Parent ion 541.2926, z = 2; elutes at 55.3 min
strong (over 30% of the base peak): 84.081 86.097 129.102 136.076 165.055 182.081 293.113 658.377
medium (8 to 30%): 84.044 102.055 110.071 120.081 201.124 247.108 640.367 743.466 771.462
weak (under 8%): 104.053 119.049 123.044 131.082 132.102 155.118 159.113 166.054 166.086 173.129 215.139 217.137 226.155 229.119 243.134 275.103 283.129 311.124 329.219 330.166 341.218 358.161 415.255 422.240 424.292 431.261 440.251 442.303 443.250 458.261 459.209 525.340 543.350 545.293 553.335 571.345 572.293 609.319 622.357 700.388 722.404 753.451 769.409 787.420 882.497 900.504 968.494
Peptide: LSELKELSY
Confidence in the match: moderate
Other contenders: LSELKESLY - very low
Precursor neutral mass: 1080.571 Da
Peaks accounted for (first sequence): [(84.044, "imm E-H2O"), (84.081, "imm K-NH3"), (86.097, "imm L/I"), (102.055, "imm E"), (136.076, "imm Y"), (173.129, "a2"), (182.081, "y1"), (201.124, "b2"), (330.166, "b3"), (415.255, "a4"), (443.250, "b4"), (458.261, "int(SELK)"), (543.350, "a5"), (553.335, "b5-H2O"), (571.345, "b5"), (700.388, "b6"), (882.497, "b8-H2O"), (900.504, "b8"), (968.494, "y8")]

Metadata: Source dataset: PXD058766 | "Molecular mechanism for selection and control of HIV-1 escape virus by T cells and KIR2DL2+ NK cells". Species listed for the study: Homo sapiens and Human immunodeficiency virus 1. Recorded for this sample: strain: CD4.221-C*12:02; material: B lymphoblastoid cells; treatment: HIV-1 NL4-3 PolV472A infection; genotype: virus Pol V472A mutant; time: 3 days post infection; extract: HLA class I peptides (W6/32 immunoprecipitation); fraction: even fraction pool. A protease was not used on the sample before the peptides were measured. Acquisition instrument: Q Exactive HF.